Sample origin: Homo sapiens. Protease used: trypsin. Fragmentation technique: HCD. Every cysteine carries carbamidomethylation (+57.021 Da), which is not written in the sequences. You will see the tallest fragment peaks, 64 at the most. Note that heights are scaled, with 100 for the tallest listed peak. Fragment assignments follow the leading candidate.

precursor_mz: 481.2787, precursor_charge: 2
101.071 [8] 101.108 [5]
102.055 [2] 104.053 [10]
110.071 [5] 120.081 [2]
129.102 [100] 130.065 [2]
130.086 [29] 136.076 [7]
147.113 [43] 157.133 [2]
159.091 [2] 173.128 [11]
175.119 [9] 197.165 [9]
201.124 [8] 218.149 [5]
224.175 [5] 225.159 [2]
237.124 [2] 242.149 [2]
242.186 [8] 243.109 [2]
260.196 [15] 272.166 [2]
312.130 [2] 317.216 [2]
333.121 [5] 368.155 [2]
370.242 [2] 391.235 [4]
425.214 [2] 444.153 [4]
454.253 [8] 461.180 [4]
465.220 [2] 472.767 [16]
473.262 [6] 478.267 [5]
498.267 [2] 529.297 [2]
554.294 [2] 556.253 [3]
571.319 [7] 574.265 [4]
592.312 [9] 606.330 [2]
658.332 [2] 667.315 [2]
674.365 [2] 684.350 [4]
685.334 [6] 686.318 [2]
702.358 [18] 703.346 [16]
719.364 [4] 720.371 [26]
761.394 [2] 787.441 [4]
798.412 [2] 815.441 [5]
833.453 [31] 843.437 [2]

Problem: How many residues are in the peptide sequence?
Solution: 8 residues.

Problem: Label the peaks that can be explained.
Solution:
| m/z | ion |
|---|---|
| 147.113 | y1 |
| 260.196 | y2 |
| 391.235 | y3 |
| 478.267 | y4 |
| 592.312 | y5 |
| 720.371 | y6 |
| 833.453 | y7 |
| 242.186 | b2 |
| 370.242 | b3 |
| 571.319 | b5 |
| 702.358 | b6 |
| 815.441 | b7 |
| 129.102 | y1-H2O |
| 130.086 | y1-NH3 |
| 703.346 | y6-NH3 |
| 224.175 | b2-H2O |
| 225.159 | b2-NH3 |
| 554.294 | b5-NH3 |
| 684.350 | b6-H2O |
| 685.334 | b6-NH3 |
| 798.412 | b7-NH3 |
| 101.108 | a1 |
| 674.365 | a6 |
| 472.767 | parent-NH3 2+ |
| 242.149 | internal LQ |
| 243.109 | internal QN |
| 333.121 | internal NSM |
| 461.180 | internal QNSM |
| 101.071 | Q immonium |
| 104.053 | M immonium |

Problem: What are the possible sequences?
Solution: KLQNSMLK
Match confidence: confident, 99%
Runners-up: none

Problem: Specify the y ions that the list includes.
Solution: y1, y2, y3, y4, y5, y6 and y7.

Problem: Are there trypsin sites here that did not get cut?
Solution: Missed cleavage count: 1; located after K1.